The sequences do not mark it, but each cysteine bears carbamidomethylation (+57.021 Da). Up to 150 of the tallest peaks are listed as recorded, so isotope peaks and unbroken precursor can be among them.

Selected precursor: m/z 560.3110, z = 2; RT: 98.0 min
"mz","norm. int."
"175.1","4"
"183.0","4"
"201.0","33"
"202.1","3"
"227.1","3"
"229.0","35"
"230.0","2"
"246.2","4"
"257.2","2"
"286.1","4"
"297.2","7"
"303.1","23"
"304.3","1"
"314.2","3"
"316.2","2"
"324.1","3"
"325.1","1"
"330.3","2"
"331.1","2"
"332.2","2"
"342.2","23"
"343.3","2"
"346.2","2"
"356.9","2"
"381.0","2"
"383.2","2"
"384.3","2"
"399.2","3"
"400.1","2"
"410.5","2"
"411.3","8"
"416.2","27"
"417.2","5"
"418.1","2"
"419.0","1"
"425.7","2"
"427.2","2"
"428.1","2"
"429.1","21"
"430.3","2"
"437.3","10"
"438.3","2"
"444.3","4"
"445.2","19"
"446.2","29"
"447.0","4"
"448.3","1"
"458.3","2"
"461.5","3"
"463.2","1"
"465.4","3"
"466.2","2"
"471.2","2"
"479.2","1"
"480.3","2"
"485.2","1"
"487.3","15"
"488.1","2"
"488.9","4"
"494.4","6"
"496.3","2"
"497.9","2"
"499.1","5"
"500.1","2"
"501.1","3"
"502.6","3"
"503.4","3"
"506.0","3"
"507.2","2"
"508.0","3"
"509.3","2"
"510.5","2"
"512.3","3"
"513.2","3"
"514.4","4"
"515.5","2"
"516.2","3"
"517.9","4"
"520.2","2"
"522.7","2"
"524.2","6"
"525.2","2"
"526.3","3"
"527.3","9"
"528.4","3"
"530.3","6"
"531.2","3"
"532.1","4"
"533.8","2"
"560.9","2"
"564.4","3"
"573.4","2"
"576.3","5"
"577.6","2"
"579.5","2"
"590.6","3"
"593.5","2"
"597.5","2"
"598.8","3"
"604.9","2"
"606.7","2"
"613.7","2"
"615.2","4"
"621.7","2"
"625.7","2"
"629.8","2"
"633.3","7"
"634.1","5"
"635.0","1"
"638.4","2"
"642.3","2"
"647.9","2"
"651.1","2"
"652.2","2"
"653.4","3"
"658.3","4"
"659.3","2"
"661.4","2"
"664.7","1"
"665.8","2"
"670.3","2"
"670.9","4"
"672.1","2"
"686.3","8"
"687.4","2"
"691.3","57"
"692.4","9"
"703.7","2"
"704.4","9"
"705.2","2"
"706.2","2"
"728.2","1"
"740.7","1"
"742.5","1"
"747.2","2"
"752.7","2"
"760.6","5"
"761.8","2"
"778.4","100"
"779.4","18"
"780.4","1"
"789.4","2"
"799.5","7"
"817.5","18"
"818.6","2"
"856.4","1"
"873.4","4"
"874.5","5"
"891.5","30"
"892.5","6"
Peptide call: DLLSFGAIGAR
Assignment confidence: secure
Formula: C50H82N14O15; Theoretical neutral mass: 1118.6084 Da; Bond coverage: 8 of 10
Fragment matches:
778.4 y8
691.3 y7
229.0 b2
201.0 a2
891.5 y9
446.2 y9^2
416.2 y4
342.2 b3
303.1 y3
429.1 b4
779.4 y8 iso1
817.5 b8
487.3 y5
437.3 y9-H2O^2
692.4 y7 iso1
704.4 b7
527.3 y6-NH3
686.3 b7-H2O
633.3 b6
799.5 b8-H2O
892.5 y9 iso1
417.2 y4 iso1
576.3 b5
873.4 y9-H2O
615.2 b6-H2O
286.1 y3-NH3
175.1 y1
528.4 y6-NH3 iso1
324.1 b3-H2O
399.2 y4-NH3
314.2 a3
430.3 b4 iso1
818.6 b8 iso1
705.2 b7 iso1
488.1 y5 iso1
687.4 b7-H2O iso1

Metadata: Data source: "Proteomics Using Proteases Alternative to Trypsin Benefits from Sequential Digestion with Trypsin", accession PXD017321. Sample from Schizosaccharomyces pombe OY26. Conditions of this sample: strain: oy26; material: whole cell lysate; extract: in-gel digest with AspN. The digest was prepared with Asp-N. The instrument in this experiment was LTQ Orbitrap Elite; ions were fragmented by CID. Fragment m/z values are accurate only to about 0.5.